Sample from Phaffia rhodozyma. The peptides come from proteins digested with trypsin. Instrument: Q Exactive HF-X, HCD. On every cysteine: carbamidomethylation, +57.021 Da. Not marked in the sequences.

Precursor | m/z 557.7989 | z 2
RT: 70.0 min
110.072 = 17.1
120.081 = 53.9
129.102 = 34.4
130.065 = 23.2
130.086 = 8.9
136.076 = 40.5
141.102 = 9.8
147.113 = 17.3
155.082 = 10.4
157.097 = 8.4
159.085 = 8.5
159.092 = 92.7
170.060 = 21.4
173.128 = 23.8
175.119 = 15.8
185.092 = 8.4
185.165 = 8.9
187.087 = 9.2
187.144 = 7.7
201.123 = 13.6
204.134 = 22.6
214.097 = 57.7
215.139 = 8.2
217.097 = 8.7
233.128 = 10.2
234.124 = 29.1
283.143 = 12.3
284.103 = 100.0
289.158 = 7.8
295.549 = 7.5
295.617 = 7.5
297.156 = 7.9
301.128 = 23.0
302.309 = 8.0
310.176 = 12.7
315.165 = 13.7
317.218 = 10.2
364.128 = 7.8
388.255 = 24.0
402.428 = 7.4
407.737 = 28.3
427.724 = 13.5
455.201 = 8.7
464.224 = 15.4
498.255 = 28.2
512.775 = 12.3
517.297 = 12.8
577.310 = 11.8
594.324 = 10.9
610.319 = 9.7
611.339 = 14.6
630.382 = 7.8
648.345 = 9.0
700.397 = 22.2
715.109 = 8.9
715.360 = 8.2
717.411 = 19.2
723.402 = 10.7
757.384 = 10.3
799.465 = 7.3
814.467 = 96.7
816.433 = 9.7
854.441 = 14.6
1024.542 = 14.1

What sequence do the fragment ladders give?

The neutral mass calculated from the precursor m/z 557.7989 and charge 2+ is 1113.583 Da.

Start at 19.018 (water plus a proton) and follow the y series from the C-terminus:
y1 147.113: +128.095 = K
y2 204.134: +57.021 = G
y3 317.218: +113.084 = L/I
y4 388.255: +71.037 = A
y5 517.297: +129.042 = E
y6 630.382: +113.085 = L/I
y7 717.411: +87.029 = S
y8 814.467: +97.056 = P
Gap from the last y ion to MH+: 300.12 = a gap consistent with H + Y, or N + W

Reading, N- to C-terminus: (300.12 Da)PSLEALGK (unresolved stretches are given as masses). Read L as L or I.

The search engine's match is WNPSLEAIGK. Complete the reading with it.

300.12 Da is WN, whose residues add up to 300.122.
Total: 1113.582 Da calculated, 1113.583 Da from the precursor.

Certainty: 0.99
Fragment ions:
b2-NH3 284.103
y8 814.467
imm. W 159.092
y1-H2O 129.102
y8++ 407.737
internal PSLEA 498.255
y4 388.255
b2 301.128
y2 204.134
y7 717.411
y1 147.113
internal PSLEAI 611.339
y5 517.297
y3 317.218
y1-NH3 130.086
y6 630.382